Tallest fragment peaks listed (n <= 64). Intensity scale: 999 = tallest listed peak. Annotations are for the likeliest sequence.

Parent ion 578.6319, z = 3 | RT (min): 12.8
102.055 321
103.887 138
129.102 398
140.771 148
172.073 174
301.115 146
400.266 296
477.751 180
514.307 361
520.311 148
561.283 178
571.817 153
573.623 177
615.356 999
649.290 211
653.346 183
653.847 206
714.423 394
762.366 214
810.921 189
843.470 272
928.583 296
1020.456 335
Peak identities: {"y3 +PKR": 400.27, "y4 +N": 514.31, "y5 +T": 615.36, "y6 +V": 714.42, "y7 +E": 843.47, "y10++ +GIE": 571.82, "y11++ +Y": 653.35, "b2 +NG": 172.07, "b3 +E": 301.12, "b6 +KYG": 649.29, "b7 +I": 762.37, "b9 +EE": 1020.46, "y8-H2O++": 477.75, "imm(E)": 102.06, "y11++ M+1": 653.85}
Call: NGEKYGIEEVTNPKR
Posterior probability: 99%
Alternatives: none found
Mods: none
Chemical formula: C74H120N22O26
Calculated mass: 1732.8744 Da
Matched intensity: 73%
Backbone bonds with an ion: 11 of 14
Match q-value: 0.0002
Source protein: DUF1667 domain-containing protein (CPZ25_007865, A0A4V1GLW9)
Residues: 34-48
Residues the ladder does not order: N1-G2, P13-R15

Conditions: The sample is from Eubacterium maltosivorans. Sample conditions: material: cells; medium: basal medium with 2.5 g/L peptone and 2.5 g/L yeast extract; time: late exponential phase. The peptides come from proteins digested with trypsin. Note that the data were acquired on Orbitrap Exploris 480 with HCD fragmentation.